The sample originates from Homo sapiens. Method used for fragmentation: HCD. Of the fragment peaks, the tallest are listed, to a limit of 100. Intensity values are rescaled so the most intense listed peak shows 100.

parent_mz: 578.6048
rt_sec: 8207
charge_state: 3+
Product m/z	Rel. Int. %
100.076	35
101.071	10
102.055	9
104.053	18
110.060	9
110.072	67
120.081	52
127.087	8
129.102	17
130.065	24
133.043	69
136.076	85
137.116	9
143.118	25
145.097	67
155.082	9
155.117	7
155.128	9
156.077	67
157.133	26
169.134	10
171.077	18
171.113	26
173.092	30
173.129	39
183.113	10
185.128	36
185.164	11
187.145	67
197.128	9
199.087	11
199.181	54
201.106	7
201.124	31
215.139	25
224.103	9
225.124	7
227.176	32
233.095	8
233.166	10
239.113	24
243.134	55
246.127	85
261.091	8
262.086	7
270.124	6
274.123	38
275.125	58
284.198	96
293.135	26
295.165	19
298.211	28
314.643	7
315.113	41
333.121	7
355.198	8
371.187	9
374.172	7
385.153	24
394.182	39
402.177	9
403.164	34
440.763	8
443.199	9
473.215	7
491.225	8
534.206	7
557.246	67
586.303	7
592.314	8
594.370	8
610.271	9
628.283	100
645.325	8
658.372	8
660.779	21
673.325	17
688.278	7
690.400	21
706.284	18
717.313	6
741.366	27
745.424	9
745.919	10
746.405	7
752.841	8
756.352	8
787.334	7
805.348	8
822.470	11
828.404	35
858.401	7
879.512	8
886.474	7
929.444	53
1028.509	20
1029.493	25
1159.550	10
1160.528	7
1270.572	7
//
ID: ATC[Carbamidomethyl]IEMVTSLAYTHH, probability 0.99
Elemental formula: C74H116N20O24S2
Error: +0.7 ppm
Protein match: 26S proteasome non-ATPase regulatory subunit 5 (PSMD5, Q16401)
Organism: Homo sapiens
Observed mass: 1732.793 Da
Order not shown by the fragments: A1-T2, I4-E5
Assignments:
imm(E)	102.06
imm(M)	104.05
imm(H)	110.07
imm(C(cam))	133.04
imm(Y)	136.08
a2	145.10
b2-18	155.08
y1	156.08
b2	173.09
y4-18(2+)	270.12
y2-18	275.13
y2	293.14
y5(2+)	314.64
b3-18	315.11
b3	333.12
y6(2+)	371.19
internal-IEM	374.17
internal-C[Carbamidomethyl]IE-18	385.15
y3	394.18
internal-YTH	402.18
internal-C[Carbamidomethyl]IE	403.16
internal-AYTH	473.22
internal-C[Carbamidomethyl]IEM	534.21
y4	557.25
y5-18	610.27
y5	628.28
b6-18	688.28
b6	706.28
y6	741.37
b7-18	787.33
b7	805.35
y7	828.40
y8	929.44
y9	1028.51
y10	1159.55
y11-18	1270.57